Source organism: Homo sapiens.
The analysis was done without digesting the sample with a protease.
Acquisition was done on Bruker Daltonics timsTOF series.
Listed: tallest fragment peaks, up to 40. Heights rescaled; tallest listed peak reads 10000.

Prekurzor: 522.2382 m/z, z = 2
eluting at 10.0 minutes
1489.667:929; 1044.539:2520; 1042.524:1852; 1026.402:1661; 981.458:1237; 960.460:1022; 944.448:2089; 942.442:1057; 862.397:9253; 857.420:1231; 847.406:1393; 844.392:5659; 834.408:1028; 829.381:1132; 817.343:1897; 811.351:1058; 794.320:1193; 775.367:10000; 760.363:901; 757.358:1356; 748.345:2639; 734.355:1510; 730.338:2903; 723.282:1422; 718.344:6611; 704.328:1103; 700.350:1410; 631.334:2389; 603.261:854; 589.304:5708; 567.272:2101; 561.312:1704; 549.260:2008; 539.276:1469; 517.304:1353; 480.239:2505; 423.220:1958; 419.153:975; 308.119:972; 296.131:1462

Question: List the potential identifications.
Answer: ASHPPVEGSY (prob. 99%)

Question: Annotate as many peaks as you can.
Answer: 775.37: b8+, 862.40: b9+, 718.34: b7+, 589.30: b6+, 844.39: b9-H2O+, 730.34: y7-H2O+, 748.35: y7+, 480.24: internal-PPVEG, 567.27: internal-PPVEGS, 423.22: internal-PPVE, 561.31: a6+, 296.13: b3+, 757.36: b8-H2O+, 834.41: a9+, 308.12: y3-H2O+